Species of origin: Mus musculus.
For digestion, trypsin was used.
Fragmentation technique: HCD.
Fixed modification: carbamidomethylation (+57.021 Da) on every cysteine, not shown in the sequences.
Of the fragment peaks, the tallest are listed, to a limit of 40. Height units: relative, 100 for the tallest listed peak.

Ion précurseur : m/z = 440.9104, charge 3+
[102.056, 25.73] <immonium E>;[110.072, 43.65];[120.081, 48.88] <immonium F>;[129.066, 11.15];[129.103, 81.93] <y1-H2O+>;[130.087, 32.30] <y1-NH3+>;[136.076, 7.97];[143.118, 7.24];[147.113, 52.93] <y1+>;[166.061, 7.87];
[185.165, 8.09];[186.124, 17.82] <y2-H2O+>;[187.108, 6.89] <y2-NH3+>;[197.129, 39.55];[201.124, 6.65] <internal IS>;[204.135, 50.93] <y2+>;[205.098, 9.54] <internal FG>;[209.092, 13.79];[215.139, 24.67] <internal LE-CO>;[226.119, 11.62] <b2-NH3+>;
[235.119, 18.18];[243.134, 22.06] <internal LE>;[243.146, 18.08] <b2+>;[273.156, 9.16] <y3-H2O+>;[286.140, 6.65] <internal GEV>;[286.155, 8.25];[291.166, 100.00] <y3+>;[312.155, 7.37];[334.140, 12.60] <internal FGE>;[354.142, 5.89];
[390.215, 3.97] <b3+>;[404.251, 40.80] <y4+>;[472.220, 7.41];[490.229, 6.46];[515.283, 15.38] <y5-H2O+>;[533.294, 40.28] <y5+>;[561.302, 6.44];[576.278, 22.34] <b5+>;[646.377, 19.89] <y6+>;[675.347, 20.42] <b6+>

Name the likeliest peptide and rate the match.
NKFGEVLEISGK [near certain, 99%]

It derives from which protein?
Phosducin-like protein 3 (Pdcl3, Q8BVF2), residues 90 to 101.

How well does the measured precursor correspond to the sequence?
The calculated m/z comes out at 440.9101, for an error of +0.6 ppm.

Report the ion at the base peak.
Peak at m/z 291.166, assigned y3+: the last 3 residues (SGK), charge 1+.

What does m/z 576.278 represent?
The signal at m/z 576.278 corresponds to b5+, namely the first 5 residues (NKFGE), charge 1+.